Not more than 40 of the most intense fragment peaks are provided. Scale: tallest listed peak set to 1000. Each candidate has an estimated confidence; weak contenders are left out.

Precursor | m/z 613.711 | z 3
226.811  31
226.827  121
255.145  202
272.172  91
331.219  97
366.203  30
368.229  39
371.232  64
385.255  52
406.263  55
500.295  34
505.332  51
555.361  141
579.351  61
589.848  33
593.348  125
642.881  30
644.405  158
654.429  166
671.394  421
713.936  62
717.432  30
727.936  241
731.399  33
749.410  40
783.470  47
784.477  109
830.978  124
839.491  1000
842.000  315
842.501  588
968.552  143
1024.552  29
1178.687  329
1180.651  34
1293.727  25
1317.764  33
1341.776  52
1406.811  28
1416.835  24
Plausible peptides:
- (tmtpro)-TVRPIANEVGILPR: uncertain, 50%
- (tmtpro)-TVRPIANEVGLLPR: uncertain, 50%
Observed mass: 1838.111 Da
Peaks accounted for, taking the likeliest candidate:
226.811  31 unknown
226.827  121 unknown
255.145  202 y2-NH3+
272.172  91 y2+
331.219  97 b3++
366.203  30 unknown
368.229  39 y3-NH3+
371.232  64 b4-NH3++
385.255  52 y3+
406.263  55 b1+
500.295  34 unknown
505.332  51 b2+
555.361  141 y5+
579.351  61 unknown
589.848  33 y11++
593.348  125 b8++
642.881  30 b9++
644.405  158 b3-NH3+
654.429  166 y6+
671.394  421 b10++
713.936  62 unknown
717.432  30 y13++
727.936  241 b11++
731.399  33 unknown
749.410  40 unknown
783.470  47 y7+
784.477  109 b12++
830.978  124 unknown
839.491  1000 unknown
842.000  315 unknown
842.501  588 unknown
968.552  143 y9+
1024.552  29 unknown
1178.687  329 y11+
1180.651  34 unknown
1293.727  25 unknown
1317.764  33 y12-NH3+
1341.776  52 b10+
1406.811  28 unknown
1416.835  24 y13-NH3+

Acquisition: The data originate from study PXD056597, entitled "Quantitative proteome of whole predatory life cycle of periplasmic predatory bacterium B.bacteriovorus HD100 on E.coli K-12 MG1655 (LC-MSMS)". Sample organism: Bdellovibrio bacteriovorus HD100. The sample: strain: HD100 and K-12 MG1655; material: cell pellet; genotype: wild type; medium: Ca/HEPES buffer. Protein digestion was performed with trypsin. Data were collected on Orbitrap Fusion Lumos.